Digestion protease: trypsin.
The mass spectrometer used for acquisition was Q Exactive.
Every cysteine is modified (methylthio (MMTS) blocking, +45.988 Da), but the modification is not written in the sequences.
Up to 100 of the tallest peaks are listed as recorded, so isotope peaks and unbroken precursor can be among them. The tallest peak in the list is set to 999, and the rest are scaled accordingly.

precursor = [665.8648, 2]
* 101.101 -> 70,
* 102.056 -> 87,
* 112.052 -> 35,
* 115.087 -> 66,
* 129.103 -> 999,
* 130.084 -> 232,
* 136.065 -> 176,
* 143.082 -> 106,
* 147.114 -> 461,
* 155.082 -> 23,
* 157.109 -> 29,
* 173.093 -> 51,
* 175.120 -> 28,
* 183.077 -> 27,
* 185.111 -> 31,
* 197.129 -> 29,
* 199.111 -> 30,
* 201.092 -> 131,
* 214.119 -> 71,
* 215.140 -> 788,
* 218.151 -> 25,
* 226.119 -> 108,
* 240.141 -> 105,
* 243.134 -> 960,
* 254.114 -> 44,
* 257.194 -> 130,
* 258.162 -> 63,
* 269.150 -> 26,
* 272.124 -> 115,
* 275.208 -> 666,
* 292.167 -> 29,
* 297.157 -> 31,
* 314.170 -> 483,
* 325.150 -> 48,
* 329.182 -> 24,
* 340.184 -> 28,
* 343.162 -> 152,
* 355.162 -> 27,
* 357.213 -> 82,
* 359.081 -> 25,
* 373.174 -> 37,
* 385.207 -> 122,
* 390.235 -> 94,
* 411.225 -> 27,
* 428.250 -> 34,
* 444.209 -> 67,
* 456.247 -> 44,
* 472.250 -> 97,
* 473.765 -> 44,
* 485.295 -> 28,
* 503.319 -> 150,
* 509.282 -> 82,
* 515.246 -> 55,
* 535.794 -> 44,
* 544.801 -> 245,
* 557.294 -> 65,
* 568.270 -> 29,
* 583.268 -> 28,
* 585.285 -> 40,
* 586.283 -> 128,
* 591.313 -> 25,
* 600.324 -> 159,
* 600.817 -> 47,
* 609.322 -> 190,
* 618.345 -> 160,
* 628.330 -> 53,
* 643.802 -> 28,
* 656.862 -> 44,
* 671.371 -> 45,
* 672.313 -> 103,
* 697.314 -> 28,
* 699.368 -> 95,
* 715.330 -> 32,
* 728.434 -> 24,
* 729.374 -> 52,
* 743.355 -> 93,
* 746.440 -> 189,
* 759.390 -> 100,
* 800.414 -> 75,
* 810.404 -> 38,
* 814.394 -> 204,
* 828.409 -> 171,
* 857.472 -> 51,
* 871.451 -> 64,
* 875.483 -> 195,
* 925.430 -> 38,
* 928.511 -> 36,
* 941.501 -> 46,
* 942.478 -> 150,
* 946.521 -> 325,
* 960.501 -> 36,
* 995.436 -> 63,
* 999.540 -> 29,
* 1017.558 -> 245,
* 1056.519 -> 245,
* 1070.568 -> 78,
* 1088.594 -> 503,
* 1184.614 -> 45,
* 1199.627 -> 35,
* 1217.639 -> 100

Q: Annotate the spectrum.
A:
- 147.11: y1
- 275.21: y2
- 390.24: y3
- 503.32: y4
- 618.35: y5
- 746.44: y6
- 875.48: y7
- 946.52: y8
- 473.77: y8 2+
- 1017.56: y9
- 509.28: y9 2+
- 1088.59: y10
- 544.80: y10 2+
- 1217.64: y11
- 609.32: y11 2+
- 243.13: b2
- 314.17: b3
- 385.21: b4
- 456.25: b5
- 585.29: b6
- 828.41: b8
- 941.50: b9
- 1056.52: b10
- 1184.61: b11
- 129.10: y1-H2O
- 130.08: y1-NH3
- 728.43: y6-H2O
- 857.47: y7-H2O
- 928.51: y8-H2O
- 999.54: y9-H2O
- 535.79: y10-H2O 2+
- 1199.63: y11-H2O
- 810.40: b8-H2O
- 215.14: a2
- 357.21: a4
- 428.25: a5
- 557.29: a6
- 800.41: a8
- 656.86: parent-H2O 2+
- 115.09: int(AA-CO)
- 143.08: int(AA)
- 214.12: int(AAA)
- 254.11: int(EAA-H2O)
- 272.12: int(EAA)
- 329.18: int(AEK)
- 343.16: int(EAAA)
- 355.16: int(EKD-H2O)
- 373.17: int(EKD)
- 444.21: int(AEKD)
- 102.06: immonium E

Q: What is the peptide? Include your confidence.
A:
1) IEAAAEKDIDKK (prob. 99%)

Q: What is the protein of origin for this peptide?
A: Alpha-1,4 glucan phosphorylase L-1 isozyme, chloroplastic/amyloplastic (P04045), residues 540 to 551 (other genes whose proteins hold it: 2).

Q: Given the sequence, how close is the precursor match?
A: The calculated value is m/z 665.8643, and the resulting error is +0.8 ppm.

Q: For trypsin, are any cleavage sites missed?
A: Number missed: 2, directly after K7 and K11.